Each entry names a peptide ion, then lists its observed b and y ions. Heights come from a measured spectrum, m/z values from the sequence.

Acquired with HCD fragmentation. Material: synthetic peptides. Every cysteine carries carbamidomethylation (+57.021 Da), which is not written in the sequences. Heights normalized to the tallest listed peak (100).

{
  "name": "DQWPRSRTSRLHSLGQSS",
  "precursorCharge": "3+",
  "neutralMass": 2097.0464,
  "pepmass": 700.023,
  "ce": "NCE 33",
  "peaks": {"244.093": [100, "b2"], "193.082": [73, "y2"], "106.050": [45, "y1"], "463.733": [27, "b7^2"], "834.948": [27, "y15^2"], "889.464": [27, "b15^2"], "578.278": [18, "y6"], "708.371": [18, "y13^2"], "715.337": [18, "y7"], "760.895": [18, "b12^2"], "804.411": [18, "b13^2"], "953.493": [18, "b16^2"], "321.140": [9, "y3"], "430.172": [9, "b3"], "635.824": [9, "b10^2"]}
}

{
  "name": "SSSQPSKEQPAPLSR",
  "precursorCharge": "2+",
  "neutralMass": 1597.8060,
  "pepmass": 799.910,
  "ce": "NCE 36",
  "peaks": {"1209.659": [100, "y11"], "640.378": [75, "y6"], "897.479": [39, "y8"], "768.436": [30, "y7"], "605.333": [29, "y11^2"], "472.288": [24, "y4"], "175.071": [21, "b2"], "1112.606": [17, "y10"], "1025.574": [12, "y9"], "175.119": [10, "y1"], "556.807": [6, "y10^2"], "390.162": [5, "b4"], "513.291": [5, "y9^2"], "831.384": [5, "b8"], "262.151": [4, "y2"], "543.325": [4, "y5"], "712.878": [4, "y13^2"], "959.443": [4, "b9"], "375.235": [2, "y3"], "756.394": [2, "y14^2"]}
}

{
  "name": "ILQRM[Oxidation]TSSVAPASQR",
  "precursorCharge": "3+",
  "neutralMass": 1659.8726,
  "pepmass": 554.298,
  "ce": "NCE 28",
  "peaks": {"558.299": [100, "y5"], "279.653": [39, "y5^2"], "629.337": [28, "y6"], "717.860": [16, "y13^2"], "933.482": [12, "b8"], "315.172": [10, "y6^2"], "1103.588": [10, "b10"], "1032.551": [9, "b9"], "461.247": [8, "y4"], "467.245": [6, "b8^2"], "728.405": [6, "y7"], "815.437": [6, "y8"], "774.402": [5, "y14^2"], "227.175": [4, "b2"], "390.210": [4, "y3"], "516.779": [4, "b9^2"], "552.298": [4, "b10^2"], "846.450": [4, "b7"], "423.729": [3, "b7^2"], "380.213": [2, "b6^2"], "653.830": [2, "y12^2"], "759.418": [2, "b6"], "902.469": [2, "y9"], "175.119": [1, "y1"]}
}

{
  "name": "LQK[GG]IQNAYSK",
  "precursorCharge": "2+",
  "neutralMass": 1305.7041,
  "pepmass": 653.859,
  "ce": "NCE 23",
  "peaks": {"1065.569": [100, "y8"], "823.431": [66, "y7"], "242.150": [54, "b2"], "484.288": [52, "b3"], "533.288": [51, "y8^2"], "710.347": [51, "y6"], "597.317": [34, "y9^2"], "234.145": [22, "y2"], "582.288": [18, "y5"], "1073.574": [18, "b8"], "397.208": [14, "y3"], "910.510": [14, "b7"], "725.430": [12, "b5"], "468.245": [11, "y4"], "147.113": [7, "y1"], "1160.606": [7, "b9"], "839.473": [4, "b6"], "580.807": [2, "b9^2"]}
}

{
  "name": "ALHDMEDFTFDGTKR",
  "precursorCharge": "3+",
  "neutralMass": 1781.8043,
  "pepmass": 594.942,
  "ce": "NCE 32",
  "peaks": {"576.310": [100, "y5"], "723.378": [96, "y6"], "461.283": [70, "y4"], "812.324": [55, "b7"], "824.426": [47, "y7"], "175.119": [32, "y1"], "799.849": [26, "y13^2"], "959.393": [26, "b8"], "362.193": [25, "y6^2"], "322.187": [23, "b3"], "231.145": [20, "y4^2"], "412.717": [20, "y7^2"], "697.297": [14, "b6"], "731.319": [14, "y12^2"], "486.251": [13, "y8^2"], "288.659": [11, "y5^2"], "971.495": [9, "y8"], "185.128": [8, "b2"], "303.214": [8, "y2"], "406.666": [8, "b7^2"], "437.214": [8, "b4"], "568.255": [8, "b5"], "404.262": [7, "y3"], "530.724": [7, "b9^2"], "673.806": [7, "y11^2"], "1060.440": [7, "b9"]}
}

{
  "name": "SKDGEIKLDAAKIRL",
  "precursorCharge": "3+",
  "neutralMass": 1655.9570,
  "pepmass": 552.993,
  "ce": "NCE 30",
  "peaks": {"721.422": [100, "y13^2"], "663.909": [28, "y12^2"], "216.134": [18, "b2"], "786.483": [13, "y7"], "514.335": [9, "y9^2"], "899.567": [9, "y8"], "671.456": [8, "y6"], "331.161": [7, "b3"], "570.877": [7, "y10^2"], "336.232": [6, "y6^2"], "529.382": [6, "y4"], "600.419": [6, "y5"], "436.248": [5, "b8^2"], "493.761": [5, "b9^2"], "758.404": [5, "b7"], "393.745": [4, "y7^2"], "401.287": [4, "y3"], "450.287": [4, "y8^2"], "630.309": [4, "b6"], "1027.662": [4, "y9"], "517.225": [3, "b5"], "986.515": [3, "b9"], "166.084": [2, "b3^2"], "265.195": [2, "y4^2"]}
}

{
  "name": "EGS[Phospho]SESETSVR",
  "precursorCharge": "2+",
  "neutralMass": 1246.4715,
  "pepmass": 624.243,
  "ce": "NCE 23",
  "peaks": {"678.342": [100, "y6"], "462.267": [48, "y4"], "361.219": [33, "y3"], "591.310": [30, "y5"], "175.119": [23, "y1"], "807.384": [21, "y7"], "894.416": [13, "y8"], "274.187": [11, "y2"], "354.070": [6, "b3"], "1061.415": [5, "y9"], "570.144": [4, "b5"]}
}

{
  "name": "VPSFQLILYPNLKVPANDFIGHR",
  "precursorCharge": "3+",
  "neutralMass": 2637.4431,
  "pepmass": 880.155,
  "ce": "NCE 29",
  "peaks": {"1026.512": [100, "y9"], "789.431": [18, "y14^2"], "1125.580": [18, "y10"], "870.963": [16, "y15^2"], "984.047": [13, "y17^2"], "1040.589": [13, "y18^2"], "1061.603": [12, "b9"], "806.977": [11, "b14^2"], "927.505": [11, "y16^2"], "1221.668": [10, "y21^2"], "629.352": [9, "y5"], "898.540": [9, "b8"], "513.759": [8, "y9^2"], "672.372": [8, "b6"], "785.456": [8, "b7"], "1253.675": [7, "y11"], "197.128": [6, "b2"], "284.160": [6, "b3"], "1577.855": [6, "y14"], "175.119": [5, "y1"], "559.287": [5, "b5"], "757.443": [5, "b13^2"], "1104.618": [5, "y19^2"], "1178.152": [5, "y20^2"], "563.294": [4, "y10^2"], "1272.699": [4, "b11"], "683.883": [3, "y12^2"], "744.379": [3, "y6"], "858.422": [3, "y7"], "929.459": [3, "y8"], "1270.195": [3, "y22^2"], "369.199": [2, "y3"], "431.229": [2, "b4"], "627.341": [2, "y11^2"], "482.283": [1, "y4"]}
}